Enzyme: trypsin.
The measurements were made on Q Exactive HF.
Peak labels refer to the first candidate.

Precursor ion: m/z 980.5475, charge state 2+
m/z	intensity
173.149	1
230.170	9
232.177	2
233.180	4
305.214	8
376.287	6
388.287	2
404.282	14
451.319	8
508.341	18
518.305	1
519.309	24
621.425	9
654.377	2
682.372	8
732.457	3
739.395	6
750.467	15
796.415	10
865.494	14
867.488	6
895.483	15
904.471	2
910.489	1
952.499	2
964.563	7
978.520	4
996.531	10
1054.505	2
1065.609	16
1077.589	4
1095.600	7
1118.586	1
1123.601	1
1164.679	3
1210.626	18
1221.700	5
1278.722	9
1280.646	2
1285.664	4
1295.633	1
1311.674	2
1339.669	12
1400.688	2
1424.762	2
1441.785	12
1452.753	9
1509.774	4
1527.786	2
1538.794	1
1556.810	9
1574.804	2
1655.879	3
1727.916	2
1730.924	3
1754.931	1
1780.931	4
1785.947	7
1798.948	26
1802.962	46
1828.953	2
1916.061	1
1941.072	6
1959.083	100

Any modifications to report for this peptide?
Yes, the peptide is modified: a TMTpro tag on the N-terminus and a TMTpro tag on K13.

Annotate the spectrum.
451.319 [y1 +K(tmtpro)]; 508.341 [y2 +G]; 621.425 [y3 +L]; 750.467 [y4 +E]; 865.494 [y5 +D]; 964.563 [y6 +V]; 1065.609 [y7 +T]; 1164.679 [y8 +V]; 1221.700 [y9 +G]; 1278.722 [y10 +G]; 1441.785 [y11 +Y]; 1556.810 [y12 +D]; 404.282 [b1 +(tmtpro)-V]; 519.309 [b2 +D]; 682.372 [b3 +Y]; 739.395 [b4 +G]; 796.415 [b5 +G]; 895.483 [b6 +V]; 996.531 [b7 +T]; 1095.600 [b8 +V]; 1210.626 [b9 +D]; 1339.669 [b10 +E]; 1452.753 [b11 +L]; 1509.774 [b12 +G]; 732.457 [y4-H2O]; 1424.762 [y11-NH3]; 1538.794 [y12-H2O]; 978.520 [b7-H2O]; 1077.589 [b8-H2O]; 376.287 [a1]; 654.377 [a3]; 867.488 [a6]; 1311.674 [a10]; 305.214 [whole tag]

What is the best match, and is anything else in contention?
(tmtpro)-VDYGGVTVDELGK(tmtpro), probability 0.99

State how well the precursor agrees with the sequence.
With a calculated m/z of 980.5478, the error comes to -0.3 ppm.

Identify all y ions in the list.
y1, y2, y3, y4, y5, y6, y7, y8, y9, y10, y11 and y12.